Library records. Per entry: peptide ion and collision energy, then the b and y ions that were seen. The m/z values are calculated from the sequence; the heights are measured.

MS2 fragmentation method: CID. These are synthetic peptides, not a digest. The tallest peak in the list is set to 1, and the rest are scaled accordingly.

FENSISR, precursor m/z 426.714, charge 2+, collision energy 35
pic 175.119 / 0.01 y_1
pic 262.151 / 0.09 y_2
pic 277.118 / 0.45 b_2
pic 288.659 / 0.01 y_5²⁺
pic 353.180 / 0.01 y_6²⁺
pic 375.235 / 0.08 y_3
pic 391.161 / 0.06 b_3
pic 462.267 / 0.15 y_4
pic 478.193 / 0.03 b_4
pic 576.310 / 1.00 y_5
pic 591.277 / 0.02 b_5
pic 678.309 / 0.01 b_6
pic 705.353 / 0.08 y_6

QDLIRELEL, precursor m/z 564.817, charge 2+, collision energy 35
pic 244.093 / 0.08 b_2
pic 261.145 / 0.11 y_2
pic 330.190 / 0.01 y_5²⁺
pic 357.177 / 0.15 b_3
pic 374.229 / 0.02 y_3
pic 378.206 / 0.01 b_6²⁺
pic 434.748 / 0.07 b_7²⁺
pic 443.274 / 0.01 y_7²⁺
pic 470.261 / 0.12 b_4
pic 499.269 / 1.00 b_8²⁺
pic 500.787 / 0.03 y_8²⁺
pic 503.271 / 0.04 y_4
pic 626.362 / 0.05 b_5
pic 659.372 / 0.29 y_5
pic 755.405 / 0.04 b_6
pic 772.456 / 0.18 y_6
pic 868.489 / 0.28 b_7
pic 885.540 / 0.15 y_7
pic 997.531 / 0.16 b_8
pic 1000.567 / 0.01 y_8

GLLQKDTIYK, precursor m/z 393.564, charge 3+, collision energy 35
pic 147.113 / 0.01 y_1
pic 155.592 / 0.01 y_2²⁺
pic 171.113 / 0.14 b_2
pic 212.134 / 0.01 y_3²⁺
pic 262.658 / 0.02 y_4²⁺
pic 270.679 / 0.01 b_5²⁺
pic 284.197 / 0.04 b_3
pic 310.176 / 0.04 y_2
pic 320.171 / 0.01 y_5²⁺
pic 328.192 / 0.02 b_6²⁺
pic 378.716 / 0.06 b_7²⁺
pic 384.219 / 0.10 y_6²⁺
pic 412.255 / 0.01 b_4
pic 423.260 / 0.03 y_3
pic 435.258 / 0.03 b_8²⁺
pic 448.248 / 0.15 y_7²⁺
pic 504.790 / 1.00 y_8²⁺
pic 516.790 / 0.01 b_9²⁺
pic 524.308 / 0.02 y_4
pic 540.350 / 0.01 b_5
pic 561.332 / 0.01 y_9²⁺
pic 639.335 / 0.02 y_5
pic 655.377 / 0.01 b_6
pic 756.425 / 0.01 b_7
pic 767.430 / 0.01 y_6
pic 869.509 / 0.01 b_8
pic 895.488 / 0.01 y_7

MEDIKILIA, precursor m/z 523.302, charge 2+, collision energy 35
pic 203.139 / 0.12 y_2
pic 261.090 / 0.38 b_2
pic 279.205 / 0.01 y_5²⁺
pic 316.223 / 0.01 y_3
pic 365.694 / 0.01 b_6²⁺
pic 376.117 / 0.16 b_3
pic 393.260 / 0.01 y_7²⁺
pic 422.236 / 0.18 b_7²⁺
pic 429.307 / 0.07 y_4
pic 457.781 / 0.22 y_8²⁺
pic 478.778 / 1.00 b_8²⁺
pic 489.201 / 0.40 b_4
pic 557.402 / 0.16 y_5
pic 617.296 / 0.04 b_5
pic 670.486 / 0.14 y_6
pic 730.380 / 0.06 b_6
pic 785.513 / 0.65 y_7
pic 843.464 / 0.50 b_7
pic 914.556 / 0.17 y_8
pic 956.549 / 0.22 b_8